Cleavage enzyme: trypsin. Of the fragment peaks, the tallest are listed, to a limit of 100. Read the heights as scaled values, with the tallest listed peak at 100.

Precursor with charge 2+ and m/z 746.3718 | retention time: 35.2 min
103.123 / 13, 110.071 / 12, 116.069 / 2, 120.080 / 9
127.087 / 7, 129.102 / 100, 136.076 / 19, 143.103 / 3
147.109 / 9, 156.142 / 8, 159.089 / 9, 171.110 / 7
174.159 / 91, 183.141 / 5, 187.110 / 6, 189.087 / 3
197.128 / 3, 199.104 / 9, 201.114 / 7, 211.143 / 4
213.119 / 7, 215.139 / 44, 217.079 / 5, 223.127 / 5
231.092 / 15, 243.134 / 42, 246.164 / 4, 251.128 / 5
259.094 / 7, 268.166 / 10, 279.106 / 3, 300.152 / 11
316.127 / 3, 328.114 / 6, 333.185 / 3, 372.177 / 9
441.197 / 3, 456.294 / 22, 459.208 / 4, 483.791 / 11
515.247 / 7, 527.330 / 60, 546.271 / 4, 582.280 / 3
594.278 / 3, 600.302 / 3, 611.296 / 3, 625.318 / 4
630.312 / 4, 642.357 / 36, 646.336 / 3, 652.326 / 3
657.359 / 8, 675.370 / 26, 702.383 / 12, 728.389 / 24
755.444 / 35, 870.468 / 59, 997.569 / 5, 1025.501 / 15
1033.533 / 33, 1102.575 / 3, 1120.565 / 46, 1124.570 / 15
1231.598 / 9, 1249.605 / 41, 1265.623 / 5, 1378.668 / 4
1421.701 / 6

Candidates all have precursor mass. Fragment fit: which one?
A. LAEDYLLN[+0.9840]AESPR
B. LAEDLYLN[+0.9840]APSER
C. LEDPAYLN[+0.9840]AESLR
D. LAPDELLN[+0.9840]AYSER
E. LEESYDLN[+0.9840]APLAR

(E)

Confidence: confident, 99%
Assigned peaks: imm Y at 136.08 | internal PL at 211.14 | a2 at 215.14 | b2 at 243.13 | internal EE at 259.09 | b3 at 372.18 | b4-H2O at 441.20 | y4 at 456.29 | b4 at 459.21 | y5 at 527.33 | y6 at 642.36 | y7 at 755.44 | y8 at 870.47 | y9 at 1033.53 | y10 at 1120.57 | y11-H2O at 1231.60 | y11 at 1249.61